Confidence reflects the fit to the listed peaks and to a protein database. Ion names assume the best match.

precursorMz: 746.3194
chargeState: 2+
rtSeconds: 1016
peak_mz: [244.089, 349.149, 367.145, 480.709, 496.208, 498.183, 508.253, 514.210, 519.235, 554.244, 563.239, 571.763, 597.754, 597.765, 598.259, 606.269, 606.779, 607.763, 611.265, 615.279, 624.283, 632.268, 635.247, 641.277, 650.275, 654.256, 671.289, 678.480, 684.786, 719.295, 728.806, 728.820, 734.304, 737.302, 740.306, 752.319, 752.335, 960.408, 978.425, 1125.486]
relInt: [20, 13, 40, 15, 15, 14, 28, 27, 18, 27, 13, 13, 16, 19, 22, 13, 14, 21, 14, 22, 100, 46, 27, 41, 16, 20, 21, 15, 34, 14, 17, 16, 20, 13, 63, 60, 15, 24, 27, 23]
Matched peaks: 367.145 is y4 | 514.210 is y5 +F | 740.306 is y7 +PE | 624.283 is y12 2+ | 752.319 is b7 | 978.425 is b9 +PE | 1125.486 is b10 +F | 563.239 is b10 2+ | 650.275 is b12 2+ +SS | 496.208 is y5-H2O | 615.279 is y12-H2O 2+ | 498.183 is b5-H2O | 635.247 is b6-H2O | 734.304 is b7-H2O | 960.408 is b9-H2O | 480.709 is b9-H2O 2+ | 554.244 is b10-H2O 2+ | 597.754 is b11-H2O 2+ | 641.277 is b12-H2O 2+ | 684.786 is b13-H2O 2+ | 737.302 is p-H2O 2+ | 508.253 is int. PSSHV | 598.259 is b11-H2O 2+ isotope
ID: EDPSSHVPEFSSSS
Confidence in the match: probable
Alternative assignments: nothing close
Modified residues: none
Theoretical neutral mass: 1490.6161 Da
Precursor error: +5.4 ppm
Cleavages seen: 5 of 13

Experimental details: Taxonomy: Mus musculus. Experimental condition: material: plasma; extract: endogenous peptide extract. The peptides were measured without protease digestion. MS/MS acquired on timsTOF HT.